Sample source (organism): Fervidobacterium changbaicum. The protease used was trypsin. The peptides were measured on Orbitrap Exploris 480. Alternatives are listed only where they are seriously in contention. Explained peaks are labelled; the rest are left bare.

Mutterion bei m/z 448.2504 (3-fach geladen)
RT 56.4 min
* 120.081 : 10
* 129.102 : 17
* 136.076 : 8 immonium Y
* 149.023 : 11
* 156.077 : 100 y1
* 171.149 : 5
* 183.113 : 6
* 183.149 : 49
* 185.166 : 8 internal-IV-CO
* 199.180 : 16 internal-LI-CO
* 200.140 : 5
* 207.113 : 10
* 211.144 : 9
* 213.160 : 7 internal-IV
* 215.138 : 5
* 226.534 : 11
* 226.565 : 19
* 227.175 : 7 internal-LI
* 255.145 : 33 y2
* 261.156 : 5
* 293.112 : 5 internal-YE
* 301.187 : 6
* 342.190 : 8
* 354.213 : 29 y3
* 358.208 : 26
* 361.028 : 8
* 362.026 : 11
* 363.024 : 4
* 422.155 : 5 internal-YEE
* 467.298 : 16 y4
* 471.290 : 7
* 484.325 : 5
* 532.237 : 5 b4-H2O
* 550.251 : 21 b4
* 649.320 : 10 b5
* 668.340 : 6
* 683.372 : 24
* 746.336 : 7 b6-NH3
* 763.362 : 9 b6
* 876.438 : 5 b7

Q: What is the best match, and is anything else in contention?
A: KYEEVNLIVVH [0.99]